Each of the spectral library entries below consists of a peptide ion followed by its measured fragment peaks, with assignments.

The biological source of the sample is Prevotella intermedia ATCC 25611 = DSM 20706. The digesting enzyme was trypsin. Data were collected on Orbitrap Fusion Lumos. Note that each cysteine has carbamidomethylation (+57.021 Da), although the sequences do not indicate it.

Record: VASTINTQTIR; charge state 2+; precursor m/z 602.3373
86.096	15	L/I immonium
87.055	5	N immonium
101.071	6	Q immonium
129.066	6	?
129.102	31	?
136.076	14	?
143.118	47	a2
147.113	14	?
155.118	5	?
161.092	6	ST-CO internal
171.076	7	ST-H2O internal
171.113	52	b2
175.119	20	y1
178.245	6	?
183.113	8	?
187.144	9	TI-CO internal
189.087	7	ST internal
200.139	64	IN-CO internal
215.139	7	TI internal
226.119	6	?
228.134	28	IN internal
240.134	11	b3-H2O
243.109	8	?
250.118	6	?
251.103	10	?
258.145	11	b3
284.161	7	?
323.172	9	?
341.182	13	b4-H2O
376.183	36	?
389.251	12	y3
457.241	29	INTQ internal
475.252	34	?
499.775	5	?
510.267	12	?
517.310	13	y4
581.304	5	?
585.336	22	?
586.323	8	b6
604.353	23	?
618.358	27	y5
638.327	38	?
714.389	7	y6-H2O
715.380	14	y6-NH3
732.401	100	y6
749.394	9	?
792.391	6	?
801.357	35	?
845.485	42	y7
848.462	5	?
862.427	6	?
863.431	10	?
877.432	9	?
946.532	26	y8
963.490	13	?
964.421	14	?
974.404	7	?
975.509	7	?
976.509	34	?
997.539	7	?
1016.548	6	y9-NH3
1033.564	67	y9
1061.437	8	?
1104.600	16	y10
Posterior probability: 99%

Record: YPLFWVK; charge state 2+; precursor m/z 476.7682
84.080	4	K-NH3 immonium
86.096	4	L/I immonium
98.060	1	?
119.049	3	?
120.081	5	F immonium
129.102	10	y1-H2O
130.065	2	?
130.086	9	y1-NH3
136.076	100	Y immonium
147.044	9	?
147.113	21	y1
159.092	10	W immonium
175.087	2	?
183.149	24	PL-CO internal
211.144	15	PL internal
216.102	1	?
228.171	2	y2-H2O
233.129	12	a2
233.165	1	LF-CO internal
244.097	1	?
246.182	14	y2
258.160	3	WV-CO internal
261.124	8	b2
261.159	4	LF internal
286.155	3	WV internal
306.160	2	FW-CO internal
316.165	1	?
334.155	9	FW internal
358.213	17	PLF internal
374.209	1	b3
395.237	49	y6²⁺
402.219	1	?
415.234	1	y3-NH3
432.227	1	?
432.261	17	y3
433.224	4	FWV internal
447.240	10	LFW internal
500.300	2	?
514.302	1	?
516.297	8	?
518.312	2	?
521.275	1	b4
544.292	16	PLFW internal
546.307	2	LFWV internal
579.329	36	y4
615.365	3	?
643.360	8	PLFWV internal
661.369	1	?
679.361	2	a5
692.413	38	y5
702.395	1	?
707.357	1	b5
789.466	32	y6
Posterior probability: 99%

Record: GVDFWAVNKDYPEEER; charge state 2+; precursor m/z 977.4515
106.455	3	?
116.802	3	?
117.710	3	?
120.081	10	F immonium
129.102	19	a2
148.924	36	?
150.854	3	?
157.097	14	b2
159.092	22	W immonium
175.119	19	y1
178.246	21	?
197.062	4	?
235.108	11	DF-CO internal
258.125	7	WA internal
263.103	6	DF internal
272.124	58	b3
304.162	28	y2
306.161	5	FW-CO internal
334.155	10	FW internal
369.193	4	?
374.173	6	?
391.198	14	a4
405.191	6	FWA internal
413.182	4	?
419.192	12	b4
433.205	10	y3
446.207	5	?
449.183	13	DFW internal
520.219	11	DFWA internal
562.249	6	y4
577.235	7	?
577.280	10	a5
605.270	8	b5
619.289	6	?
642.275	8	y5-NH3
648.311	5	b11²⁺
658.297	5	b6-H2O
659.300	46	y5
675.320	5	y11²⁺
676.312	23	b6
768.361	12	y12²⁺
775.375	10	b7
822.363	100	y6
833.388	5	y13-NH3²⁺
842.391	6	?
861.421	6	?
883.267	5	?
913.555	6	?
937.391	37	y7
968.938	7	p-NH3²⁺
1065.484	22	y8
1132.532	6	b10
1162.502	17	y9-NH3
1179.527	71	y9
1262.563	5	?
1278.595	44	y10
1280.588	7	?
1332.608	11	y11-NH3
1349.632	67	y11
1390.570	5	?
1535.706	16	y12
1536.714	20	y12 iso1
1840.971	6	?
Posterior probability: 99%

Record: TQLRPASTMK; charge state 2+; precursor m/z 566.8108
84.080	12	K-NH3 immonium
84.083	4	?
104.052	36	M immonium
110.071	5	?
119.081	13	?
129.102	57	y1-H2O
130.086	34	y1-NH3
144.270	4	?
147.112	80	y1
169.097	4	PA internal
171.112	3	?
177.620	4	?
195.076	10	?
195.112	3	?
227.802	3	?
230.113	34	b2
260.142	8	y2-H2O
278.126	4	?
278.153	36	y2
287.714	3	?
335.123	8	?
343.195	4	b3
377.715	5	b7²⁺
379.199	7	y3
410.227	8	?
414.242	4	?
419.232	16	b8-H2O²⁺
428.238	6	b8²⁺
437.748	6	?
455.759	4	?
463.199	4	?
466.232	9	y4
499.297	14	b4
507.775	5	y9-NH3²⁺
516.287	10	y9²⁺
534.780	4	?
535.791	4	?
536.284	6	?
540.289	4	?
544.798	19	?
548.800	19	?
549.794	5	?
557.806	25	p-H2O²⁺
634.323	21	y6
667.389	8	b6
726.430	4	a7
736.409	10	b7-H2O
754.420	16	b7
773.396	5	y7-NH3
775.429	4	?
790.424	9	y7
811.443	16	?
825.454	6	?
827.474	28	a8
837.458	25	b8-H2O
855.468	100	b8
886.479	9	y8-NH3
903.508	26	y8
914.490	5	?
942.483	8	?
958.513	58	a9
968.501	6	b9-H2O
986.509	77	b9
1004.519	15	?
Posterior probability: 99%

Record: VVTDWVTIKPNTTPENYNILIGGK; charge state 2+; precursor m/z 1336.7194
129.102	26	y1-H2O
147.113	9	y1
159.092	13	W immonium
171.149	11	a2
199.144	16	b2
204.134	9	y2
216.098	42	?
261.156	46	y3
286.155	9	WV internal
300.192	9	b3
302.114	10	DW internal
311.139	16	?
359.172	8	?
369.192	9	?
374.240	34	y4
379.162	36	?
401.182	10	DWV internal
403.162	20	TDW internal
415.219	28	b4
474.236	8	?
484.220	11	?
487.324	37	y5
502.230	35	VTDW internal
526.230	16	?
542.294	13	?
573.304	31	a5
583.289	10	b5-H2O
585.268	12	?
600.408	9	y6
601.298	60	b5
618.252	15	PENYN internal
681.358	11	?
682.358	13	b6-H2O
684.336	22	?
689.295	9	?
698.351	14	?
700.367	26	b6
714.452	11	y7
731.337	18	PENYNI internal
765.321	17	?
783.404	28	b7-H2O
797.419	21	?
801.415	17	b7
844.420	9	?
893.419	11	?
896.489	18	b8-H2O
911.427	13	?
914.500	11	b8
991.558	9	y9
1022.503	10	?
1031.445	9	?
1039.521	100	?
1144.526	12	?
1159.542	8	?
1217.653	36	y11
1266.646	10	?
1272.621	12	?
1385.710	8	?
1386.707	9	?
1455.780	11	b13
1613.823	13	y15-NH3
1630.842	71	y15
1758.936	28	y16
1973.061	10	y18
Posterior probability: 99%